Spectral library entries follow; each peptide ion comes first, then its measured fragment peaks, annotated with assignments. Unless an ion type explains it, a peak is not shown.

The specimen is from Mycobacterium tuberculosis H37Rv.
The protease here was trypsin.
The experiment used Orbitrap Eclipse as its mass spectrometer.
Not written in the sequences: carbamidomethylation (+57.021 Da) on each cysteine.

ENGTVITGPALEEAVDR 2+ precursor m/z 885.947
175.12,15%(y1) 201.12,4%(int TV) 226.08,7%(b2-18) 226.12,15%(int GPA) 240.13,4%(int GTV-18) 258.14,4%(int GTV) 384.15,17%(b4-18) 402.16,6%(b4) 460.25,6%(y4) 473.24,4%(a5)
483.22,15%(b5-18) 484.21,7%(b5-17) 501.24,5%(b5) 589.29,5%(y5) 718.34,9%(y6) 999.51,39%(y9) 1056.53,76%(y10) 1157.58,100%(y11) 1270.67,64%(y12) 1369.73,15%(y13)
Probability correct: 0.99

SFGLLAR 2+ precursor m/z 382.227
120.08,95%(immonium F) 158.09,17%(y1-17) 175.12,87%(y1) 207.11,100%(a2) 229.13,5%(y2-17) 235.11,5%(b2) 246.16,5%(y2) 284.20,9%(int GLL) 292.13,6%(b3) 342.21,10%(y3-17)
359.24,10%(y3) 472.33,6%(y4) 512.32,5%(y5-17) 529.35,81%(y5)
Probability correct: 0.99